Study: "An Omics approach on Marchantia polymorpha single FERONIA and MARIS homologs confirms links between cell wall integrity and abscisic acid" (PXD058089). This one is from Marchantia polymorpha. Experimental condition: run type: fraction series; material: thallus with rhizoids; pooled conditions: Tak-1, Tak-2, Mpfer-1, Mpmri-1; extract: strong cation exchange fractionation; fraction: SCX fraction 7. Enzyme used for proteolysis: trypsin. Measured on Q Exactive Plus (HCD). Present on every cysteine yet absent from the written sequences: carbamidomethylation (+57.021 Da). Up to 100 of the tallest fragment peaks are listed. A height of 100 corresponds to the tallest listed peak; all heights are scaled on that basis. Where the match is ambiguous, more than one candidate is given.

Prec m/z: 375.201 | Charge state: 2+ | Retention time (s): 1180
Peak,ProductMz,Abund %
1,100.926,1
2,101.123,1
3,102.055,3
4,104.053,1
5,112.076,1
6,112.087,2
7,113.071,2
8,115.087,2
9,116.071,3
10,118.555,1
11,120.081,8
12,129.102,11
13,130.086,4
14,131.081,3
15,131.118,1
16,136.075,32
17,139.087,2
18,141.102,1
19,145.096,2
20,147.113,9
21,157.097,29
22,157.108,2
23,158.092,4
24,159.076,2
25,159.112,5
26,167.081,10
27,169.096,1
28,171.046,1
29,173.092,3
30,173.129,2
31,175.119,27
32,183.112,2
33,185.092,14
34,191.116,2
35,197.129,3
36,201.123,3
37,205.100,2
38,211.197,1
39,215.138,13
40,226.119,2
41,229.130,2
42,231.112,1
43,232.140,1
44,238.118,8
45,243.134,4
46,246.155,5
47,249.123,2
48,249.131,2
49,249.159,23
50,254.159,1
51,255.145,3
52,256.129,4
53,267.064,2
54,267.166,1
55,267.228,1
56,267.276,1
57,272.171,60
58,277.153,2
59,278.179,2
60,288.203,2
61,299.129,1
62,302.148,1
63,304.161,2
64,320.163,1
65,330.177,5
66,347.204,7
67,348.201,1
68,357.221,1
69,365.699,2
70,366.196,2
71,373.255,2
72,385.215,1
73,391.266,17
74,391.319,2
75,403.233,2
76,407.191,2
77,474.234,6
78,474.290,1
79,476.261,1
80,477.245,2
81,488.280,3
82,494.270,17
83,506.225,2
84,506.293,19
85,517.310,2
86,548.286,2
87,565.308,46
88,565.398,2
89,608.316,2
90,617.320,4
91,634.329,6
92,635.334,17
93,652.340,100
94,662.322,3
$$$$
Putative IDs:
* PSAFTAR (0.99)
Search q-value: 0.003
Protein match: NADH dehydrogenase [ubiquinone] iron-sulfur protein 1, mitochondrial (AXG93_2423s1290, A0A176VNQ2)
Measured neutral mass: 748.387 Da
Fragment ions: 112.087 -> imm R-NH3, 120.081 -> imm F, 131.081 -> internal-SA-CO, 145.096 -> internal-TA-CO, 157.097 -> a2, 157.108 -> y1-H2O, 158.092 -> y1-NH3, 159.076 -> internal-SA, 167.081 -> b2-H2O, 173.092 -> internal-TA, 175.119 -> y1, 185.092 -> b2, 229.130 -> y2-NH3, 231.112 -> internal-FT-H2O, 238.118 -> b3-H2O, 246.155 -> y2, 249.123 -> internal-FT, 256.129 -> b3, 302.148 -> internal-AFT-H2O, 320.163 -> internal-AFT, 330.177 -> y3-NH3, 347.204 -> y3, 366.196 -> parent-H2O²⁺, 407.191 -> internal-SAFT, 476.261 -> y4-H2O, 477.245 -> y4-NH3, 494.270 -> y4, 548.286 -> y5-NH3, 565.308 -> y5, 634.329 -> y6-H2O, 652.340 -> y6